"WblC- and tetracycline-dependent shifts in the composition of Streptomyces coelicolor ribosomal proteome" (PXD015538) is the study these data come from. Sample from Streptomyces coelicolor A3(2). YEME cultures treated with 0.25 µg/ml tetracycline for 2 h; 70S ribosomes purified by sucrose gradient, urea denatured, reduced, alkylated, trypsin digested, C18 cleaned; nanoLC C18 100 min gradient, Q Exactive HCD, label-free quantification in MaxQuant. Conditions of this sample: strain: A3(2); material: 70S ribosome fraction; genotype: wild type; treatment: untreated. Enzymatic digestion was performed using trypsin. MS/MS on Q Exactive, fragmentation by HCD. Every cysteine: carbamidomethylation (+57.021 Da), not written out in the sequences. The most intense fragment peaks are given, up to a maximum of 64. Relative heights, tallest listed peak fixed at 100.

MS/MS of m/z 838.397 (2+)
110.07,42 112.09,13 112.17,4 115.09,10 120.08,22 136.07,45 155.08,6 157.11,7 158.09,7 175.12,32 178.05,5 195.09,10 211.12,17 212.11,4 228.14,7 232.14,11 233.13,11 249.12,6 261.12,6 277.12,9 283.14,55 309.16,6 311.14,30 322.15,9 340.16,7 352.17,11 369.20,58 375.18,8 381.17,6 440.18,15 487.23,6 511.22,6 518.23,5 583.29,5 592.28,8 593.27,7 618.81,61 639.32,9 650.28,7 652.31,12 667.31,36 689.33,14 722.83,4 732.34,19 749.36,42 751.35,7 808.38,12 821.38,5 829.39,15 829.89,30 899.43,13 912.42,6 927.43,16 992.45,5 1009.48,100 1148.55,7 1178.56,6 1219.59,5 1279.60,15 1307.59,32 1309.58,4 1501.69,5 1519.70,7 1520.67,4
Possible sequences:
1) YFEARPYPPGEHGR - 99%
Mods: none
Molecular formula: C77H106N22O21
Calculated monoisotopic mass: 1674.7903 Da
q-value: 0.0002
Source protein: Small ribosomal subunit protein uS4 (rpsD, Q9KXP5)
Residues: 26-39
Protein's organism: Streptomyces coelicolor
Interpreted peaks:
110.07,imm. H
112.09,imm. R-NH3
120.08,imm. F
136.07,imm. Y
155.08,internal-PG
157.11,y1-H2O
158.09,y1-NH3
175.12,y1
195.09,internal-HG
228.14,internal-AR
232.14,y2
233.13,internal-PY-CO
249.12,internal-FE-CO
261.12,internal-PY
277.12,internal-FE
283.14,a2
311.14,b2
352.17,y3-NH3
369.20,y3
375.18,y7 2+
381.17,internal-PPGE
440.18,b3
511.22,b4
518.23,internal-PPGEH
583.29,y10 2+
618.81,y11 2+
639.32,a5
650.28,b5-NH3
652.31,y6
667.31,b5
722.83,b12 2+
732.34,y7-NH3
749.36,y7
751.35,b13 2+
829.39,precursor-H2O 2+
829.89,precursor-NH3 2+
899.43,a7
912.42,y8
927.43,b7
992.45,y9-NH3
1009.48,y9
1148.55,y10-NH3
1178.56,b10
1219.59,y11-NH3
1279.60,a11
1307.59,b11